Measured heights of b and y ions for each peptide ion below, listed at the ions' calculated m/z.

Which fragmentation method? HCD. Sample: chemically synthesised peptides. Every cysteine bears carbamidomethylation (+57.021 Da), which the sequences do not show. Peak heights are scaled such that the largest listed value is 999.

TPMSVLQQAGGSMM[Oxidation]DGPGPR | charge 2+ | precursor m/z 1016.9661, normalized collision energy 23
426.246 51 <y4>, 483.267 510 <y5>, 516.249 301 <b5>
629.333 326 <b6>, 745.330 192 <y7>, 757.391 262 <b7>
852.396 82 <y17++>, 876.370 101 <y8>, 885.450 287 <b8>
956.487 504 <b9>, 963.402 85 <y9>, 1020.424 339 <y10>
1077.445 999 <y11>, 1148.482 631 <y12>, 1276.541 414 <y13>
1404.599 355 <y14>, 1517.683 114 <y15>, 1550.665 279 <b15>

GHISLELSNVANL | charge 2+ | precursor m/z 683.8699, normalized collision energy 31
132.102 228 <y1>, 195.088 325 <b2>, 246.145 853 <y2>
308.172 324 <b3>, 317.182 279 <y3>, 375.711 225 <b7++>
395.204 230 <b4>, 419.227 129 <b8++>, 476.248 260 <b9++>
508.288 154 <b5>, 525.783 540 <b10++>, 637.330 876 <b6>
750.414 716 <b7>, 837.446 410 <b8>, 951.489 999 <b9>
1050.558 656 <b10>, 1121.595 460 <b11>, 1235.638 69 <b12>

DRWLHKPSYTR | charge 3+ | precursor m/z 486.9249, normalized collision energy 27
175.119 38 <y1>, 272.135 15 <b2>, 276.167 6 <y2>
312.161 277 <y5++>, 354.682 57 <b5++>, 376.208 96 <y6++>
418.730 947 <b6++>, 439.230 29 <y3>, 444.738 15 <y7++>
458.215 20 <b3>, 467.256 21 <b7++>, 526.262 72 <y4>
571.299 95 <b4>, 592.304 5 <b9++>, 594.320 19 <y9++>
623.315 999 <y5>, 642.828 5 <b10++>, 708.358 293 <b5>
751.410 40 <y6>, 836.453 106 <b6>

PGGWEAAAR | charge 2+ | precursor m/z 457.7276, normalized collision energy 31
155.081 286 <b2>, 175.119 118 <y1>, 212.103 233 <b3>
246.156 32 <y2>, 317.193 85 <y3>, 352.180 19 <y6++>
388.230 316 <y4>, 398.182 71 <b4>, 517.273 391 <y5>
527.225 57 <b5>, 598.262 14 <b6>, 669.299 14 <b7>
703.352 139 <y6>, 740.336 6 <b8>, 760.374 407 <y7>
817.395 999 <y8>